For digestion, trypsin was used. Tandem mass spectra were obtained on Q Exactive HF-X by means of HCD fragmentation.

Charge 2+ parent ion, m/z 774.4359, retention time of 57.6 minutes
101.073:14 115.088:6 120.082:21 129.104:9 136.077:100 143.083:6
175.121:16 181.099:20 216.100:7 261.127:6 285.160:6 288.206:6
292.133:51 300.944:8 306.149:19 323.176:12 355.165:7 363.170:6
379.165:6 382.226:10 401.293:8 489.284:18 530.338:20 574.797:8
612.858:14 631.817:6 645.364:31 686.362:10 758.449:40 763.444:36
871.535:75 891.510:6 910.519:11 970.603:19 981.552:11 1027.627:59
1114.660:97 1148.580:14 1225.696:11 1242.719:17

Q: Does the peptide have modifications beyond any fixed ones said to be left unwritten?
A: Modifications to report: none.

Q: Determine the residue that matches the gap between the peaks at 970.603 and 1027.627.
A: A gap of 57.024 fits glycine (G), residue mass 57.021.

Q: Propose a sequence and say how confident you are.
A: AAYQSGVLIDEIIR
Confidence: confident, 99%

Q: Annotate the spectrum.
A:
imm Q	101.073
a2+	115.088
imm Y	136.077
b2+	143.083
y1+	175.121
int QS	216.100
y2+	288.206
int YQ	292.133
b3+	306.149
int AYQ	363.170
int YQS	379.165
y3+	401.293
y4+	530.338
y11-H2O++	612.858
y5+	645.364
y6+	758.449
y7+	871.535
y8+	970.603
y9+	1027.627
y10+	1114.660
y11-NH3+	1225.696
y11+	1242.719

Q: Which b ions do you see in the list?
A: b2 and b3.

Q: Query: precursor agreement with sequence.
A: Error +14.0 ppm vs. calculated m/z 774.4250.